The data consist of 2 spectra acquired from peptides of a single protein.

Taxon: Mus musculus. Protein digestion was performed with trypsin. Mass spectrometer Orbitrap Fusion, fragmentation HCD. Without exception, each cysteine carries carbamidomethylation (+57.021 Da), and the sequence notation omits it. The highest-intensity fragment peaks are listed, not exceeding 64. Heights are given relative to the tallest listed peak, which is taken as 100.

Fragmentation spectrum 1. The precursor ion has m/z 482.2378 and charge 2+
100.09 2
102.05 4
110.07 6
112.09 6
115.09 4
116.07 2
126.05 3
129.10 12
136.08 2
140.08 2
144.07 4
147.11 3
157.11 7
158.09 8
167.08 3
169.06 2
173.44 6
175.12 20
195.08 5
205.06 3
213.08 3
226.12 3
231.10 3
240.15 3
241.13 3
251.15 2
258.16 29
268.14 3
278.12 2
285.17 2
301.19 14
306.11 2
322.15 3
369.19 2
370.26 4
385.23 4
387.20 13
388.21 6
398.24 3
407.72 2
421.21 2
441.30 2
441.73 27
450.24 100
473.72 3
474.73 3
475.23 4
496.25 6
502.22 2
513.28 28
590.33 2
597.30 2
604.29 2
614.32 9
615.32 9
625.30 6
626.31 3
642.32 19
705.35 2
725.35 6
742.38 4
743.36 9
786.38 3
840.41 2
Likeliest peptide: RQLDEM(+15.99)R
Est. probability: 95%
Assigned peaks: 102.05: imm E, 112.09: imm R-NH3, 157.11: y1-H2O, 158.09: y1-NH3, 175.12: y1, 258.16: y2-CH4SO, 268.14: b2-NH3, 285.17: b2, 322.15: y2, 370.26: a3, 387.20: y3-CH4SO, 450.24: precursor-CH4SO++, 473.72: precursor-NH3++, 496.25: b4-NH3, 513.28: b4, 614.32: a5, 625.30: b5-NH3, 642.32: b5, 725.35: b6-CH4SO

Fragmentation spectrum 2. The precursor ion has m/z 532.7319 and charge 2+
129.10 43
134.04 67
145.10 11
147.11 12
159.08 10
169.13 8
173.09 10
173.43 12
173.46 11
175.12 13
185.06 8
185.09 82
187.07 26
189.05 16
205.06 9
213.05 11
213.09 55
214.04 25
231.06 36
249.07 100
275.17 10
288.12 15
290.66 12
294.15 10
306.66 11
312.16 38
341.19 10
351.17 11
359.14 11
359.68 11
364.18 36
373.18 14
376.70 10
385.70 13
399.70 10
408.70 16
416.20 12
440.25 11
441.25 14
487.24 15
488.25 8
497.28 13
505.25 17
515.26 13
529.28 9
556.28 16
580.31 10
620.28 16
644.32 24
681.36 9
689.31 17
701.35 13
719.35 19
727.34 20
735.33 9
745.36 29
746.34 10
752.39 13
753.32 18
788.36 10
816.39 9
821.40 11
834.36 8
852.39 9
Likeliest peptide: DPVKGM(+15.99)TADD
Est. probability: 99%
Assigned peaks: 134.04: y1, 145.10: TA-CO internal, 159.08: AD-CO internal, 173.09: TA internal, 185.09: a2, 187.07: AD internal, 205.06: GM(+15.99) internal, 213.09: b2, 231.06: y2-H2O, 249.07: y2, 294.15: b3-H2O, 312.16: b3, 364.18: b7-H2O++, 373.18: b7++, 399.70: b8-H2O++, 408.70: b8++, 440.25: b4, 497.28: b5, 580.31: b6-CH4SO, 644.32: b6, 681.36: b7-CH4SO, 689.31: y7-CH4SO, 727.34: b7-H2O, 745.36: b7, 753.32: y7, 816.39: b8, 834.36: y8-H2O, 852.39: y8

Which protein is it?
Phosphatidylinositol transfer protein alpha isoform (Pitpna, P53810).

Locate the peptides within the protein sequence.
RQLDEMR (253-259), DPVKGMTADD (262-271).

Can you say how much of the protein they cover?
The covered part amounts to 17 of 271 residues (6%).